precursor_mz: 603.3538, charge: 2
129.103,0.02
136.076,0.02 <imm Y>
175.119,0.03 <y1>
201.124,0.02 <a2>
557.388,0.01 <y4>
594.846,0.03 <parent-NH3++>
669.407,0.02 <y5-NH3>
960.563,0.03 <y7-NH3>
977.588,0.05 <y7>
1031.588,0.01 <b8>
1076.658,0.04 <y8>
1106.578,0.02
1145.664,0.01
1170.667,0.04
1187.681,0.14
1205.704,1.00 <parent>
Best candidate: EVYKELRLR, 99%
PTMs: none | Formula: C54H92N16O15 | Theoretical neutral mass: 1204.6928 Da | Backbone bonds with an ion: 4 of 8 | Source protein: Fatty acid synthase (FASN, P49327) | Organism: Homo sapiens | Residues the ladder does not order: Y3-E5, L6-L8

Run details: Origin (species): Homo sapiens. Conditions of this sample: extract: MHC class I immunoprecipitated peptides. Take into account that no protease digestion was applied to these peptides. Analysis was carried out on orbitrap.